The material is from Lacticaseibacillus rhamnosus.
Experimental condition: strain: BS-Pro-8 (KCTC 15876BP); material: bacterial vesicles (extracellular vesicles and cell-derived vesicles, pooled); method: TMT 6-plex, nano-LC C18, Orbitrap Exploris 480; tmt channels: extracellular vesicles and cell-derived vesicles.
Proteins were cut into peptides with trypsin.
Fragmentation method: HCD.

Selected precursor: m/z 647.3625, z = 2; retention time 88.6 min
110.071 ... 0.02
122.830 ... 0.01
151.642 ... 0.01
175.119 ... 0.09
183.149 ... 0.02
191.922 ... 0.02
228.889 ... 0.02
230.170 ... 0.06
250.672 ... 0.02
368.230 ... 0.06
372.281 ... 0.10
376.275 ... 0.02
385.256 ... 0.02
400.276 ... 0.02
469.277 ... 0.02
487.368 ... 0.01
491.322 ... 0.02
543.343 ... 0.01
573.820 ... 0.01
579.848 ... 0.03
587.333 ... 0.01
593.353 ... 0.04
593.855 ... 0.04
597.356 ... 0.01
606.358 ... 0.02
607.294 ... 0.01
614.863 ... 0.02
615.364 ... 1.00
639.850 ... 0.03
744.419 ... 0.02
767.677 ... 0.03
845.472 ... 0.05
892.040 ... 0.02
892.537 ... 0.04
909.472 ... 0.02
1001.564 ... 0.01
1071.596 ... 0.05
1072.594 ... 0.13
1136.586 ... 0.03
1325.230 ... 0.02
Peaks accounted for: 175.119 = y1+; 230.170 = whole tag; 368.230 = y3-NH3+; 372.281 = a2+; 385.256 = y3+; 400.276 = b2+; 469.277 = y4-NH3+; 597.356 = b4-CH4SO+; 615.364 = y5-H2O+; 744.419 = b5-CH4SO+; 845.472 = b6-CH4SO+; 909.472 = b6+
First choice: [+229.1629]-GIM[+15.9949]NFTPIR - 0.90
Molecular formula: C55[13C]4H97N14[15N]O15S
Theoretical neutral mass: 1292.7114 Da
Precursor mass error: -0.7 ppm
Explained intensity: 66%
Cleavages seen: 3 of 8
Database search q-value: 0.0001
Source protein: Redox-sensing transcriptional repressor Rex (rex, A0A0J6UAS5)
Residues: 172-180
Neutral mass: 1292.710 Da
Order taken from the database: G1-I2, M3-T6, P7-I8